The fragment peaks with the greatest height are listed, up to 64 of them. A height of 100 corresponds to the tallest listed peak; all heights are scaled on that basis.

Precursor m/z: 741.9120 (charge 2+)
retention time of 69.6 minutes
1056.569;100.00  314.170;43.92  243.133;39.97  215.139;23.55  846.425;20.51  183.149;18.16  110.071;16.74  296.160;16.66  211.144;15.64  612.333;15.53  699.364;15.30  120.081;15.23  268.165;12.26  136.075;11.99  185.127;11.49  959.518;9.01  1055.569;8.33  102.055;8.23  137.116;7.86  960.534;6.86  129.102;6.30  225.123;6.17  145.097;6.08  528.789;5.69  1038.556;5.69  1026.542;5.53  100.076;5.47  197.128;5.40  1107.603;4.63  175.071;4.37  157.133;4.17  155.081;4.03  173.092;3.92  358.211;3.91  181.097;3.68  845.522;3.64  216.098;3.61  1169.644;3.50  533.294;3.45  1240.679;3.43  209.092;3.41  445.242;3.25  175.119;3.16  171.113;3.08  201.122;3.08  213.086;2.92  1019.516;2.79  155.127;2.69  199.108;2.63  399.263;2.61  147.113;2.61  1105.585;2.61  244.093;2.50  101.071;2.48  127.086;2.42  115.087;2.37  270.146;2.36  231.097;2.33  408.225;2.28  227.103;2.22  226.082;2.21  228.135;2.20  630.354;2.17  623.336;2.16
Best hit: ELALPLFSPATASR[Label:13C(6)15N(4)], probability 0.99
Mods: a heavy SILAC label on R14
Elemental formula: C61[13C]6H109N13[15N]4O20
Share of listed intensity explained: 70%
Cleavages seen: 8 of 13
Taxon: Homo sapiens
Peak assignments: a1 (102.06) | imm. F (120.08) | int. AT-CO (145.10) | int. AT-H2O (155.08) | int. AT (173.09) | int. LP-CO (183.15) | y1 (185.13) | int. LP (211.14) | a2 (215.14) | b2-H2O (225.12) | b2 (243.13) | int. PAT (270.15) | b3-H2O (296.16) | b3 (314.17) | int. PLF (358.21) | int. PLFS (445.24) | y10^2 (528.79) | y6 (612.33) | y7 (699.36) | y8 (846.43) | y9 (959.52) | y10-H2O (1038.56) | y10 (1056.57) | y11 (1169.64) | y12 (1240.68)

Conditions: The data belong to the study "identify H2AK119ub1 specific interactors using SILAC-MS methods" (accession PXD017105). The specimen is from Homo sapiens. Conditions of this sample: strain: HEK293T; material: nuclear extract pull-down; extract: mononucleosome pull-down, in-gel digest; bait: H2AK119ub1 mononucleosome and unmodified H2A mononucleosome mixed. Proteins were digested with trypsin. These are HCD spectra acquired on Q Exactive.